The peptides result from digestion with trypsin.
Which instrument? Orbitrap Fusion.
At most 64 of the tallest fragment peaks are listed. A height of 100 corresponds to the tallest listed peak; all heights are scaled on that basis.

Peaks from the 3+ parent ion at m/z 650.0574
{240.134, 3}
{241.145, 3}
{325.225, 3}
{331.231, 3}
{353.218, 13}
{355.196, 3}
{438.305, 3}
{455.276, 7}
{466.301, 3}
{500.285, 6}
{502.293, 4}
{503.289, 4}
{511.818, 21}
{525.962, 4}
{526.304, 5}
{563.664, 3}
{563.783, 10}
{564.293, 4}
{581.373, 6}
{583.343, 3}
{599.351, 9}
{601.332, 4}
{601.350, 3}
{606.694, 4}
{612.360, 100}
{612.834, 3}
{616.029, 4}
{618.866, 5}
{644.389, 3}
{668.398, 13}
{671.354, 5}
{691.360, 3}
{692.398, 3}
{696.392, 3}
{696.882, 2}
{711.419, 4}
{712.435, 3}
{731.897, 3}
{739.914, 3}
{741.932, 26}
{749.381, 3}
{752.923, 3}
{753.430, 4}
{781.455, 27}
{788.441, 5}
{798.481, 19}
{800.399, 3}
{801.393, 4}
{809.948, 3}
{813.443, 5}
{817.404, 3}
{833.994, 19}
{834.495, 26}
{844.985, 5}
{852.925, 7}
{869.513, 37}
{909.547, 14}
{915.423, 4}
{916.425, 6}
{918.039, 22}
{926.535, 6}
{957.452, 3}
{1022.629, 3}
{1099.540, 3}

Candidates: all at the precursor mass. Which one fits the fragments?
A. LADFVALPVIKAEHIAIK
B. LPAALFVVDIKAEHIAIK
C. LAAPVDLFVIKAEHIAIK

LPAALFVVDIKAEHIAIK (B). A count of matched b and y ions gives 11 for A, 20 for B and 13 for C.

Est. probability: 99%
Ion assignments: internal PAA = 240.134; y3 = 331.231; b4 = 353.218; a5 = 438.305; y8 2+ = 455.276; b5 = 466.301; internal PAALF = 500.285; y9 2+ = 511.818; y5 = 581.373; internal PAALFV = 599.351; y17 3+ = 612.360; y11 2+ = 618.866; y12 2+ = 668.398; y6-H2O = 692.398; b7 = 712.435; y13 2+ = 741.932; b14 2+ = 752.923; b14 2+ 13C = 753.430; y7 = 781.455; y14 2+ = 798.481; y15 2+ = 833.994; y15 2+ 13C = 834.495; b16 2+ = 844.985; y16 2+ = 869.513; y8 = 909.547; y17 2+ = 918.039; b9 = 926.535; y9 = 1022.629